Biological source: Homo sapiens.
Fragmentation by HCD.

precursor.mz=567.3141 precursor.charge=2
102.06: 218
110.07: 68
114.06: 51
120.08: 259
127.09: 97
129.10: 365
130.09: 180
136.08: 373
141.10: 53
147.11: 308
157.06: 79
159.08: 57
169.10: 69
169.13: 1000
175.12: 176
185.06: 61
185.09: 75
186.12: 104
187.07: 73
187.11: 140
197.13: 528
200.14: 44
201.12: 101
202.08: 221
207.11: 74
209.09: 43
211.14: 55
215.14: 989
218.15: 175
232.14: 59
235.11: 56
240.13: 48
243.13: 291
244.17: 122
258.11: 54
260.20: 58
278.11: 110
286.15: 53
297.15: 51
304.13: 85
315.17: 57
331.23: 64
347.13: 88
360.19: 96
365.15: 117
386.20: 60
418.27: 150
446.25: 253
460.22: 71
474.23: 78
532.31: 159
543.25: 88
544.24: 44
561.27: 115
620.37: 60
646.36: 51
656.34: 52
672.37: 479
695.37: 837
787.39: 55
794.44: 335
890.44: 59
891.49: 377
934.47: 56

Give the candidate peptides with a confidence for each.
LEPVYNSLAK (99%)

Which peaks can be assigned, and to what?
147.11: y_1
218.15: y_2
331.23: y_3
418.27: y_4
532.31: y_5
695.37: y_6
794.44: y_7
891.49: y_8
446.25: y_8 2+
243.13: b_2
129.10: y_1-H2O
130.09: y_1-NH3
200.14: y_2-H2O
201.12: y_2-NH3
215.14: a_2
169.13: int(PV-CO)
197.13: int(PV)
202.08: int(NS)
278.11: int(YN)
297.15: int(NSL-H2O)
315.17: int(NSL)
347.13: int(YNS-H2O)
360.19: int(PVY)
365.15: int(YNS)
386.20: int(NSLA)
561.27: int(PVYNS)
102.06: E immonium
136.08: Y immonium

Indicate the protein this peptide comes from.
Protein disulfide-isomerase A4 (PDIA4, P13667), residues 561 to 570.